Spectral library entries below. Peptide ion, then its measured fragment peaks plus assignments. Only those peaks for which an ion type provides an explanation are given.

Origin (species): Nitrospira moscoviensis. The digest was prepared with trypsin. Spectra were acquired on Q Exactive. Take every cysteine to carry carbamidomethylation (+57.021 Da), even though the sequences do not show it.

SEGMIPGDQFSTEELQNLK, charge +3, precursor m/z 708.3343
274.102; 999 b3
270.107; 381 int PGD
398.165; 375 int PGDQ
405.141; 311 b4
217.081; 262 b2
374.238; 232 y3
189.086; 217 a2
615.377; 207 y5
1061.542; 200 y9
744.420; 171 y6
974.514; 150 y8
377.148; 146 a4
545.231; 146 int PGDQF
873.464; 139 y7
147.112; 126 y1
502.295; 123 y4
500.214; 120 b5-H2O
485.271; 108 y4-NH3
518.227; 100 b5
490.232; 97 a5
260.195; 93 y2
803.389; 88 y14 2+
256.092; 79 b3-H2O
1208.612; 78 y10
189.068; 76 int GM
387.133; 76 b4-H2O
356.193; 75 int LQN
484.285; 73 y4-H2O
155.081; 71 int PG
243.108; 69 int QN
357.213; 69 y3-NH3
242.148; 68 int LQ
244.091; 66 int DQ
200.138; 52 int NL-CO
231.095; 48 int TE
447.172; 44 int STEE
302.151; 42 int GMI
161.073; 41 int GM-CO
203.101; 35 int TE-CO
301.114; 35 int GDQ
259.092; 35 int EE
228.133; 34 int NL
How sure: confident, 99%

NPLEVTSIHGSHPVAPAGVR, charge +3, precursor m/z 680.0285
766.452; 999 y8
175.117; 606 y1
499.297; 522 y5
308.159; 469 b3-NH3
592.816; 461 y12 2+
325.186; 443 b3
1047.561; 417 y11
743.401; 344 y15 2+
1184.625; 343 y12
212.101; 330 b2
195.075; 324 b2-NH3
903.507; 310 y9
792.933; 238 y16 2+
226.116; 238 int PAG
990.539; 217 y10
How sure: confident, 99%

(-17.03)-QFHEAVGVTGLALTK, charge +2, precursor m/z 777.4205
110.071; 999 imm(H)
129.102; 561 y1-H2O
525.206; 518 b4
396.164; 512 b3
596.243; 499 b5
120.080; 235 imm(F)
248.160; 235 y2
147.112; 227 y1
859.522; 188 y9
230.149; 146 y2-H2O
695.319; 142 b6
752.333; 139 b7
703.439; 127 y7
497.213; 111 a4
267.108; 104 int HE
432.281; 101 y4
368.169; 100 a3
361.244; 97 y3
171.112; 96 int AV
130.085; 96 y1-NH3
958.588; 92 y10
851.400; 91 b8
1122.564; 80 b11
143.117; 72 int AV-CO
496.231; 67 b10-H2O 2+
157.096; 60 int VG
How sure: confident, 99%

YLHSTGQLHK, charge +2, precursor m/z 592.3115
110.071; 999 imm(H)
136.075; 282 imm(Y)
770.415; 268 y7
454.239; 256 y8 2+
249.159; 173 a2
284.171; 151 y2
266.159; 135 y2-H2O
414.211; 131 b3
147.112; 127 y1
129.102; 112 y1-H2O
251.148; 103 int LH
445.235; 101 y8-H2O 2+
86.097; 94 imm(L/I)
683.375; 86 y6
84.081; 82 imm(K-NH3)
907.459; 79 y8
225.097; 70 int HS
130.086; 62 y1-NH3
396.201; 51 b3-H2O
223.154; 47 int LH-CO
277.154; 42 b2
787.364; 41 b7
582.328; 29 y5
How sure: confident, 99%